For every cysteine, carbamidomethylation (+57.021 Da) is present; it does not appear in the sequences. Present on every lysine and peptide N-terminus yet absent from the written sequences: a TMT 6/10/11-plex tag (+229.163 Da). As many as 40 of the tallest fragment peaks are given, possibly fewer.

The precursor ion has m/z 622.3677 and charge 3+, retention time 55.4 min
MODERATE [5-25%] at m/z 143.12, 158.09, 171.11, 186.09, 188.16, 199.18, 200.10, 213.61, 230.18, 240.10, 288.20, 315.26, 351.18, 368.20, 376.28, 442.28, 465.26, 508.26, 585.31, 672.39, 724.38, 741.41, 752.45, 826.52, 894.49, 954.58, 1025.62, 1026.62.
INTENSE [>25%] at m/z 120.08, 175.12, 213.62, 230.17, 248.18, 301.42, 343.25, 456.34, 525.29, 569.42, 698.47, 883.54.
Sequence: LLLEQGAAVAQPNRR (0.99)
Modifications: only the fixed ones | Elemental formula: C78[13C]4H142N25[15N]O23 | Theoretical neutral mass: 1864.0846 Da | Mass error: -1.8 ppm | Matched intensity: 64% | Backbone bonds with an ion: 10 of 14 | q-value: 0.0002 | Neutral mass: 1864.081 Da | Order not fixed by the main ion series: A10-R14
Assigned peaks: {"143.12": "int(AV-28)", "158.09": "y1-17", "171.11": "int(AV)", "175.12": "y1", "186.09": "int(QG)", "200.10": "int(AQ)", "230.17": "cleaved tag", "315.26": "a1", "343.25": "b1", "368.20": "int(PNR)", "456.34": "b2", "525.29": "y4-17", "569.42": "b3", "698.47": "b4", "724.38": "y6-17", "741.41": "y6", "826.52": "b5", "883.54": "b6", "894.49": "y8-17", "954.58": "b7", "1025.62": "b8", "1026.62": "b8+i"}

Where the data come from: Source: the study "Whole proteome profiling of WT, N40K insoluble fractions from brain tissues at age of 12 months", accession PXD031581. The sample comes from Mus musculus. Proteins were proteolysed with trypsin. Measured on Q Exactive HF (HCD).